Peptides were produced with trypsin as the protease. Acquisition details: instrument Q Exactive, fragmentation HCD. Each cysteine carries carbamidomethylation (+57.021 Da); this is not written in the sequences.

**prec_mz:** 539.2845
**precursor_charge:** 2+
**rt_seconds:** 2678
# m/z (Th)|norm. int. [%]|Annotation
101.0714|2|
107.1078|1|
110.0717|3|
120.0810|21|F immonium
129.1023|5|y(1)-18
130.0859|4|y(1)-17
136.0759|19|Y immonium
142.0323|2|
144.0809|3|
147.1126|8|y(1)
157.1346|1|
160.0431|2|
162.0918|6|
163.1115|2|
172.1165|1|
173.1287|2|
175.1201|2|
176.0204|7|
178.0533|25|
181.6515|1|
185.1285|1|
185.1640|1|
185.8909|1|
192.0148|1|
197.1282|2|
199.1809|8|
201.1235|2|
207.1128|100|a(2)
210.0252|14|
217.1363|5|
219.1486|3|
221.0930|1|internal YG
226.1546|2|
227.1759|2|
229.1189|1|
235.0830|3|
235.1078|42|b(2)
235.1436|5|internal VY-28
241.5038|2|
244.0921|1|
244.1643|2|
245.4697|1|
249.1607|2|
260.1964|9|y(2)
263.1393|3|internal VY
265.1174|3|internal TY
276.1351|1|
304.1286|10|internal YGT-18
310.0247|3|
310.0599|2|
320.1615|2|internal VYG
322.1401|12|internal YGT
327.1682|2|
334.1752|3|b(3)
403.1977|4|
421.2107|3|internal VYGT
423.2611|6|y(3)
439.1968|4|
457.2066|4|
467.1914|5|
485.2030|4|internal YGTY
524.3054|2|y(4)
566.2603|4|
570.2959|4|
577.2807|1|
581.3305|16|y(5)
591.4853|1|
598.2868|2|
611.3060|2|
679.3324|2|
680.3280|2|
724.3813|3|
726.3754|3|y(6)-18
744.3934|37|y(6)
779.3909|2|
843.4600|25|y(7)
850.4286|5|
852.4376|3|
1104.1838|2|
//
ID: SFVYGTYIK
Estimated confidence: 0.99
PTMs: none | Monoisotopic mass: 1076.5542 Da | Mass error: +0.2 ppm | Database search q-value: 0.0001 | Residues whose order the peaks leave open: S1-F2